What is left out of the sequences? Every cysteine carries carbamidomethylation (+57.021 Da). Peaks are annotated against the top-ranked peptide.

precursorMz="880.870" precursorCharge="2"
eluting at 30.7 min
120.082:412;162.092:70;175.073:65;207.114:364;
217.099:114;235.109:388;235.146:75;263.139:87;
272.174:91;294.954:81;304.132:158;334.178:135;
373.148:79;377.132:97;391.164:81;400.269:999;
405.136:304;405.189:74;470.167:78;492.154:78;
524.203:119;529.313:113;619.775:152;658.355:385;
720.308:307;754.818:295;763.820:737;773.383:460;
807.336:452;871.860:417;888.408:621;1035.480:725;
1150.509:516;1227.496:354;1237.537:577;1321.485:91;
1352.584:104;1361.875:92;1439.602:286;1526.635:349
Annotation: y3 +PRK = 400.269 | y4 +E = 529.313 | y5 +E = 658.355 | y6 +D = 773.383 | y7 +D = 888.408 | y8 +F = 1035.480 | y9 +D = 1150.509 | y10 +S = 1237.537 | y12 +SD = 1439.602 | y12++ = 720.308 | y13 +S = 1526.635 | y13++ = 763.820 | y14++ +S = 807.336 | b2 +FS = 235.109 | b5 +SSD = 524.203 | y13-H2O++ = 754.818 | b2-H2O = 217.099 | b3-H2O = 304.132 | b4-H2O = 391.164 | a2 = 207.114 | p-H2O++ = 871.860 | SS internal = 175.073 | SSSD internal = 377.132 | immonium F = 120.082
Possible sequences:
1) FSSSDSDFDDEEPRK - 0.99
Chemical formula: C73H105N19O32
Calculated monoisotopic mass: 1759.7173 Da
Order taken from the database: S4-D5, P13-K15

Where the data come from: The sample is from Homo sapiens. Proteins were proteolysed with trypsin. Peptides were fragmented with HCD.